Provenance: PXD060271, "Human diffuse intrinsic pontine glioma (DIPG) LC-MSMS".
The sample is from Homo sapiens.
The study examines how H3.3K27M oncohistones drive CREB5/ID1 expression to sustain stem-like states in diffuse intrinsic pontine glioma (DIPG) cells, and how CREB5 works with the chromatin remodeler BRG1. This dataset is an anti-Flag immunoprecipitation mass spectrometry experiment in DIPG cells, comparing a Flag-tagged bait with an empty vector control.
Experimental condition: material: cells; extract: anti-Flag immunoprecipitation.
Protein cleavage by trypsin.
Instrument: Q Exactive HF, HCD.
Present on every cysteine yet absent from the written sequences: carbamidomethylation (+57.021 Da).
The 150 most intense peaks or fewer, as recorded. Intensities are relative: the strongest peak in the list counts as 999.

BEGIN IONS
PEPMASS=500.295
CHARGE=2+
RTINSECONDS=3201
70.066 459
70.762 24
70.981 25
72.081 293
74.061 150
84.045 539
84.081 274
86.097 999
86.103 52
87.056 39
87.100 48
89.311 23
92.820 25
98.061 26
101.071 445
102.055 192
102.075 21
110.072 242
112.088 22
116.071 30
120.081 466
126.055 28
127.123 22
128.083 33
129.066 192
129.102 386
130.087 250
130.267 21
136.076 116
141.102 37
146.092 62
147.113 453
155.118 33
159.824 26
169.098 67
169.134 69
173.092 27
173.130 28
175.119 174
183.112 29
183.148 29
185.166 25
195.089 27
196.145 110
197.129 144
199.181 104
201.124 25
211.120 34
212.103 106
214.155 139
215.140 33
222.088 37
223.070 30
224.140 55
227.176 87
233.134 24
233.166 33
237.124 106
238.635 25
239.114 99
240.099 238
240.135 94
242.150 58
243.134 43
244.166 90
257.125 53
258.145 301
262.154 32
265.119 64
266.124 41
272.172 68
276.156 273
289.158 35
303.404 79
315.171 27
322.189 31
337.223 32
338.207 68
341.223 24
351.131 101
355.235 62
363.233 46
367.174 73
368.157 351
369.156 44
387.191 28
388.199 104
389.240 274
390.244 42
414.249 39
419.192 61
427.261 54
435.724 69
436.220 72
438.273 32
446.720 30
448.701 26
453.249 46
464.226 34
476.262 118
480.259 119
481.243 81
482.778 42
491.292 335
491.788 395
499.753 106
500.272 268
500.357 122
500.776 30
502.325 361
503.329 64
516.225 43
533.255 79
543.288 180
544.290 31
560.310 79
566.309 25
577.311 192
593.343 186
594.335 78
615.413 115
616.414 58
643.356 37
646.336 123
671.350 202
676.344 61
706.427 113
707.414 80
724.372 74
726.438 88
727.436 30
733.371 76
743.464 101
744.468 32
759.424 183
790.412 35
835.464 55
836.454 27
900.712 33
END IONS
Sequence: QQQILLEK (confidence 0.99)
Molecular formula: C44H78N12O14
Bonds covered: 6 of 7
Protein match: Kanadaptin (SLC4A1AP, Q9BWU0)
Position in protein: 244-251
Organism: Homo sapiens
Neutral mass: 998.575 Da
Fragment assignments: 147.113 y1, 276.156 y2, 389.240 y3, 502.325 y4, 615.413 y5, 743.464 y6, 257.125 b2, 129.102 y1-H2O, 130.087 y1-NH3, 258.145 y2-H2O, 726.438 y6-NH3, 363.233 y6-H2O++, 427.261 y7-H2O++, 239.114 b2-H2O, 240.099 b2-NH3, 367.174 b3-H2O, 368.157 b3-NH3, 480.259 b4-H2O, 481.243 b4-NH3, 593.343 b5-H2O, 706.427 b6-H2O, 707.414 b6-NH3, 835.464 b7-H2O, 836.454 b7-NH3, 101.071 a1, 491.292 p-H2O++, 199.181 int. IL-CO, 214.155 int. QI-CO, 215.140 int. LE-CO, 227.176 int. IL, 242.150 int. QI, 243.134 int. LE, 355.235 int. QIL, 84.045 E-H2O immonium, 84.081 K-NH3 immonium, 86.097 L/I immonium, 102.055 E immonium, 87.100 L/I immonium isotope, 102.075 a1 isotope, 369.156 b3-NH3 isotope, 390.244 y3 isotope, 503.329 y4 isotope, 616.414 y5 isotope, 727.436 y6-NH3 isotope, 744.468 y6 isotope